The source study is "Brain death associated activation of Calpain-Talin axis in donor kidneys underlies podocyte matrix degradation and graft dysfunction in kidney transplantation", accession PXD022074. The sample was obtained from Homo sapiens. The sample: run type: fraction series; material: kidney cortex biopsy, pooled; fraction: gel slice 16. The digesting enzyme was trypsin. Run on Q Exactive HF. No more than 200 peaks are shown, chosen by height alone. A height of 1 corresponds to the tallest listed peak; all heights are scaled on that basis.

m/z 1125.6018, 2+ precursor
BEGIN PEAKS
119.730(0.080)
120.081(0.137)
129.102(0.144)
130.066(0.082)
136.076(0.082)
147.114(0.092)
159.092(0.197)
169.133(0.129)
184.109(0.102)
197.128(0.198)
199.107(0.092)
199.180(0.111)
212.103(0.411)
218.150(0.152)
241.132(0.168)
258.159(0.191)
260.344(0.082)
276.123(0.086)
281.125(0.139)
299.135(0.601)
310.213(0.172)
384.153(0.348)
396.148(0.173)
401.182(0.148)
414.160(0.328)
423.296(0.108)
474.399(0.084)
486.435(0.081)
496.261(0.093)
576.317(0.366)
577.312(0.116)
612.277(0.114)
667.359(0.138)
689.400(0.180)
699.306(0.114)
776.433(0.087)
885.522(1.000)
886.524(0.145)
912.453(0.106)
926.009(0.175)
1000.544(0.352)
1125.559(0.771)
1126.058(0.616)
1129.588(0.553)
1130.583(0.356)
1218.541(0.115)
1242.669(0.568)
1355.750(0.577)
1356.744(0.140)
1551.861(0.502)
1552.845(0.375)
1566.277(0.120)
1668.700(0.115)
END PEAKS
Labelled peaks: 147.11 -> y1 | 218.15 -> y2 | 576.32 -> y5 | 689.40 -> y6 | 885.52 -> y8 | 1000.54 -> y9 | 1129.59 -> y10 | 1242.67 -> y11 | 1355.75 -> y12 | 1551.86 -> y14 | 776.43 -> y14^2+ | 401.18 -> b3 | 612.28 -> b5 | 699.31 -> b6 | 129.10 -> y1-18 | 258.16 -> a2 | 169.13 -> int PV-28 | 184.11 -> int PN-28 | 197.13 -> int PV | 212.10 -> int PN | 281.13 -> int PNS-18 | 299.14 -> int PNS | 310.21 -> int PVL | 414.16 -> int DPNS | 423.30 -> int PVLL | 159.09 -> Imm-W | 886.52 -> y8 isotope | 1130.58 -> y10 isotope | 1356.74 -> y12 isotope
Sequences that fit:
  WVDPNSPVLLEDPVLC[+71.0371]ALAK | leaning, 70%
Precursor neutral mass: 2249.189 Da